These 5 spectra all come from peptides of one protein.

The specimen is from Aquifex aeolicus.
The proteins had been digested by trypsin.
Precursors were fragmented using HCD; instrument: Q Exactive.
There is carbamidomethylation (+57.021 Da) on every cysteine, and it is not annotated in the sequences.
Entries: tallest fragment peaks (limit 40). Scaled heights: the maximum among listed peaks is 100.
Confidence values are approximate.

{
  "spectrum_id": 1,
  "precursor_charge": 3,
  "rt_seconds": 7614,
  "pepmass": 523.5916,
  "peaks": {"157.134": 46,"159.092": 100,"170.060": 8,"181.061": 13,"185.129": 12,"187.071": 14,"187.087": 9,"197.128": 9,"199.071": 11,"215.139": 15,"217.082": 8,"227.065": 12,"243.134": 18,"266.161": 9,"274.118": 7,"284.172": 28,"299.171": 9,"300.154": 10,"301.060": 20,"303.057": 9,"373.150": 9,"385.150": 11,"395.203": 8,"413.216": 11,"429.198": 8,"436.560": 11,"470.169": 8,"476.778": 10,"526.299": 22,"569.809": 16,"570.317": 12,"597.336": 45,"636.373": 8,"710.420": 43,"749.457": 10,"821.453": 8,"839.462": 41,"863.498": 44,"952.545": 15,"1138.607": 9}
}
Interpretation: EDWGEIELALEHK
Confidence: confident
Fragment matches: 159.09 = imm. W, 157.13 = int LA-CO, 597.34 = y5, 710.42 = y6, 839.46 = y7, 284.17 = y2, 526.30 = y4, 243.13 = int EI, 569.81 = y10 2+, 952.55 = y8, 215.14 = int EI-CO, 187.07 = int GE, 227.07 = b2-H2O, 185.13 = int LA, 413.22 = y3, 476.78 = y8 2+, 300.15 = int GEI, 373.15 = int WGE, 266.16 = y2-H2O, 299.17 = y5 2+, 1138.61 = y10, 429.20 = int GEIE, 821.45 = y7-H2O, 395.20 = y3-H2O, 470.17 = b4-H2O, 217.08 = a2

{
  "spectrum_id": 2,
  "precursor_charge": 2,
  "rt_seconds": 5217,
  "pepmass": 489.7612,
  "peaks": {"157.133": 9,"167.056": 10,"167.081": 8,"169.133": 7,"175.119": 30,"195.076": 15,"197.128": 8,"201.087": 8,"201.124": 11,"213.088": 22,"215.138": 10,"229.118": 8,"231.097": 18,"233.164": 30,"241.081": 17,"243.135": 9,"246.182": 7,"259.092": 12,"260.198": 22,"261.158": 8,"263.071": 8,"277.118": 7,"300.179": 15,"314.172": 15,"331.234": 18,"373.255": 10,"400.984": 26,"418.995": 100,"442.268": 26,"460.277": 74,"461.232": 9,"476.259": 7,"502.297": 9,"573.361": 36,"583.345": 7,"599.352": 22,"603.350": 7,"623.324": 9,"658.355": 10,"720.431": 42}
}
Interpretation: EEFIEALK
Confidence: confident
Fragment matches: 460.28 = y4, 720.43 = y6, 573.36 = y5, 442.27 = y4-H2O, 260.20 = y2, 331.23 = y3, 231.10 = a2, 241.08 = b2-H2O, 314.17 = int IEA, 259.09 = b2

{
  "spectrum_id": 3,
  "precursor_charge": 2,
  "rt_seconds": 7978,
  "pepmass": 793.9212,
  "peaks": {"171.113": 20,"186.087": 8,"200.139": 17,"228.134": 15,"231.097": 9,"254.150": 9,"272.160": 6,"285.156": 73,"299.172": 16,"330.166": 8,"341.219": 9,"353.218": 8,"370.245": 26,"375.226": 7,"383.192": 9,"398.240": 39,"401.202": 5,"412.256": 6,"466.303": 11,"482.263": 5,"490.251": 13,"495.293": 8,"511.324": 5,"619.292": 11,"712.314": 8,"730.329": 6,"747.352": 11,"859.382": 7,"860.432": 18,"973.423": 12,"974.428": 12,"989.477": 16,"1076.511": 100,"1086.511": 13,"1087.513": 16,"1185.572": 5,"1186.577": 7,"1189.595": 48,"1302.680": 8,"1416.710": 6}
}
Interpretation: VANLISELQEDVEK
Confidence: fairly confident
Fragment matches: 1076.51 = y9, 285.16 = b3, 1189.60 = y10, 398.24 = b4, 370.25 = a4, 171.11 = b2, 860.43 = y7, 200.14 = int NL-CO, 299.17 = int ANL, 989.48 = y8, 228.13 = int NL, 490.25 = y4, 747.35 = y6, 619.29 = y5, 341.22 = int NLI, 1302.68 = y11, 330.17 = int ISE, 186.09 = int AN, 375.23 = y3, 1416.71 = y12, 412.26 = int ANLI, 730.33 = y6-NH3, 511.32 = b5
Likely co-fragmented peptide: GLTEVINFSFEDSK (2+), giving 272.16 = b3, 401.20 = b4, 712.31 = y6, 859.38 = y7, 973.42 = y8, 1086.51 = y9, 1185.57 = y10

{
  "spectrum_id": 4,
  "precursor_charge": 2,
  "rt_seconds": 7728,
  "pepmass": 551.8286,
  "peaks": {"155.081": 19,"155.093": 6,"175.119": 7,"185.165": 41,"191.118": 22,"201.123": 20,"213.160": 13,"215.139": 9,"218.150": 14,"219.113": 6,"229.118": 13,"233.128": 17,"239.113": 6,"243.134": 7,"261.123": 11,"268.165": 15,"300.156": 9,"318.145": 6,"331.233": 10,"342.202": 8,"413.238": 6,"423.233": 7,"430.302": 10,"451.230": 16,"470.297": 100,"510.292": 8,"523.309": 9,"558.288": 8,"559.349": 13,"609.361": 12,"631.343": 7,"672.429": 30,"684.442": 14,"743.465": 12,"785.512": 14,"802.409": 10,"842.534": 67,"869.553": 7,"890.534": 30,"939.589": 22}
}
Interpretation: YPGLLEVLAK
Confidence: confident
Fragment matches: 470.30 = y9 2+, 842.53 = y8, 185.17 = int VL-CO, 672.43 = y6, 939.59 = y9, 201.12 = y2-NH3, 155.08 = int PG, 233.13 = a2, 268.17 = int PGL, 218.15 = y2, 785.51 = y7, 559.35 = y5, 213.16 = int VL, 229.12 = int EV, 609.36 = int PGLLEV, 261.12 = b2, 430.30 = y4, 331.23 = y3, 215.14 = int LE-CO, 342.20 = int LEV, 510.29 = int PGLLE, 243.13 = int LE, 413.24 = int GLLE, 318.15 = b3

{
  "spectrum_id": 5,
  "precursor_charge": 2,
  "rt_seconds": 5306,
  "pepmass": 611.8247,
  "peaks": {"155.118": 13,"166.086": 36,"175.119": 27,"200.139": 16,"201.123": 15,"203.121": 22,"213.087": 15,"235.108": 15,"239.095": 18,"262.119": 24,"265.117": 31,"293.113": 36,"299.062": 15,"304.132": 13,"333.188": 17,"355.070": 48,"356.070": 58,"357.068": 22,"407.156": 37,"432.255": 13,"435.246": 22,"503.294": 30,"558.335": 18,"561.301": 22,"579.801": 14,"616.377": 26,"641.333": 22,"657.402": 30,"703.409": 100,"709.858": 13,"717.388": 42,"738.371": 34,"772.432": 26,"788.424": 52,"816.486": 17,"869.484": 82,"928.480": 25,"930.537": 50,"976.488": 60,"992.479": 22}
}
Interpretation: YENISIAGSLR
Confidence: confident
Fragment matches: 703.41 = y7, 930.54 = y9, 407.16 = b3, 293.11 = b2, 265.12 = a2, 503.29 = y5, 175.12 = y1, 616.38 = y6, 816.49 = y8, 432.26 = y4
Likely co-fragmented peptide: VM[+15.9949]GMAGVLDSAR (2+), giving 304.13 = b3, 333.19 = y3, 561.30 = y5, 717.39 = y7, 788.42 = y8, 976.49 = y10

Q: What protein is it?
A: DNA-directed DNA polymerase (dpbF, O67416).

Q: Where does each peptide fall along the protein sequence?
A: VANLISELQEDVEK (35-48), EEFIEALK (119-126), YENISIAGSLR (181-191), YPGLLEVLAK (221-230), EDWGEIELALEHK (320-332).

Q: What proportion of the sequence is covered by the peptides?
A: 56 out of 581 residues (10%).